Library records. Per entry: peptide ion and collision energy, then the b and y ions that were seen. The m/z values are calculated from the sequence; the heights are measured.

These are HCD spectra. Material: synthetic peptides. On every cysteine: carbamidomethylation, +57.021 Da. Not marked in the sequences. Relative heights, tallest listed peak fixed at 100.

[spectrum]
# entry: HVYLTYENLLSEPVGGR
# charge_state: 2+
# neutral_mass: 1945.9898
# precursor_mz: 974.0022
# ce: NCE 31
Peak m/z,Relative [%],label
1809.938,7,y16
1710.870,63,y15
1547.806,23,y14
1462.721,2,b12
1434.722,39,y13
1333.679,28,b11
1333.675,28,y12
1246.647,3,b10
1170.611,21,y11
1133.563,5,b9
1041.569,19,y10
1020.479,4,b8
927.526,8,y9
906.436,6,b7
814.442,15,y8
777.393,3,b6
701.358,19,y7
614.330,12,b5
614.326,12,y6
513.282,15,b4
485.283,49,y5
400.198,34,b3
388.230,1,y4
289.162,7,y3
237.135,100,b2
232.140,2,y2
175.119,4,y1

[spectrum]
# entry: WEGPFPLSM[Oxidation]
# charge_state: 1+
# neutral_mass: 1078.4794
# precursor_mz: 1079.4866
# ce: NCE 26
Peak m/z,Relative [%],label
914.441,10,b8
893.407,4,y8
827.409,20,b7
764.365,55,y7
714.325,3,b6
707.343,13,y6
617.272,10,b5
610.291,3,y5
470.203,1,b4
463.222,100,y4
373.151,1,b3
366.169,1,y3
316.129,1,b2
253.085,7,y2
166.053,1,y1

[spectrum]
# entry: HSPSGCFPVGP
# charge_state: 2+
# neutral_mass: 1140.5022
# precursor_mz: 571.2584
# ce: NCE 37
Peak m/z,Relative [%],label
1026.446,2,b10
969.425,7,b9
773.304,32,b7
626.235,21,b6
466.204,3,b5
369.213,11,y4
272.160,2,y3
225.098,9,b2
173.092,100,y2
116.071,45,y1

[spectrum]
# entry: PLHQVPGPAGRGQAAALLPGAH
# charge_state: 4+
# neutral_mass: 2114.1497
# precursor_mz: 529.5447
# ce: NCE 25
Peak m/z,Relative [%],label
1161.649,3,y12
867.992,3,b18^2
811.450,55,b17^2
770.921,36,y17^2
754.908,72,b16^2
729.404,12,b7
722.394,22,y16^2
719.389,29,b15^2
693.884,28,y15^2
683.871,18,b14^2
678.393,11,y7
648.352,4,b13^2
645.357,10,y14^2
609.839,7,y13^2
607.356,9,y6
581.328,3,y12^2
575.330,44,b5
541.302,2,b17^3
514.283,66,y17^3
503.608,8,b16^3
494.272,24,y5
479.928,12,b15^3
476.262,23,b4
462.925,26,y15^3
456.249,10,b14^3
449.251,1,b9^2
432.570,1,b13^3
413.732,1,b8^2
381.188,100,y4
365.206,8,b7^2
348.203,6,b3
336.695,3,b6^2
288.169,12,b5^2
284.135,5,y3
247.640,6,y5^2
238.634,9,b4^2
227.114,4,y2
211.144,1,b2
191.098,12,y4^2
156.077,21,y1

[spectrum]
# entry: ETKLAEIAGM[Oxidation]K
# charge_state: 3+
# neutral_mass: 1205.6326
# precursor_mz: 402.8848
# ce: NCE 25
Peak m/z,Relative [%],label
848.455,1,y8
785.440,1,b7
735.371,1,y7
672.356,16,b6
664.333,3,y6
543.314,3,b5
539.302,1,y10^2
535.291,22,y5
488.778,1,y9^2
422.207,100,y4
351.170,44,y3
294.148,3,y2
268.149,9,y5^2
211.607,12,y4^2
147.113,4,y1

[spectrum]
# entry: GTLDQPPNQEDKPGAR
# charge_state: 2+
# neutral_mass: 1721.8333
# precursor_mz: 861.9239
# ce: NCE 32
Peak m/z,Relative [%],label
1451.687,3,y13
1336.660,2,y12
1323.618,1,b12
1208.602,63,y11
1111.549,25,y10
1080.496,1,b10
1014.496,3,y9
900.453,3,y8
833.413,1,y15^2
782.889,2,y14^2
772.395,4,y7
726.347,3,y13^2
668.834,3,y12^2
643.352,6,y6
612.299,1,b6
604.805,100,y11^2
556.278,11,y10^2
528.325,24,y5
515.246,4,b5
507.752,2,y9^2
400.230,22,y4
387.187,10,b4
303.178,1,y3
272.160,3,b3
175.119,3,y1
159.076,4,b2

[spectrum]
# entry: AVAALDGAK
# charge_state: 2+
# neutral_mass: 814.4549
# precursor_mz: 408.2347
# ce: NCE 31
Peak m/z,Relative [%],label
645.357,100,y7
574.320,26,y6
503.282,21,y5
390.198,20,y4
313.187,1,b4
275.171,38,y3
242.150,7,b3
218.150,7,y2
171.113,37,b2
147.113,10,y1

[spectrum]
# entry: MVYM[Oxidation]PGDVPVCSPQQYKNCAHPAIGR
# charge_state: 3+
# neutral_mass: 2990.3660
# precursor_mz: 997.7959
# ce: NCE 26
Peak m/z,Relative [%],label
1639.812,3,y14
1381.136,3,y24^2
1299.604,6,y23^2
1226.086,100,y22^2
1177.560,10,y21^2
1149.049,2,y20^2
1123.579,3,y10
1091.536,13,y19^2
1042.002,57,y18^2
998.952,15,b17^2
995.484,5,y9
943.941,6,y16^2
909.384,4,b8
863.926,3,y15^2
820.410,6,y14^2
541.215,13,b4
513.314,18,y5
394.180,31,b3
232.140,3,y2
231.116,12,b2
175.119,8,y1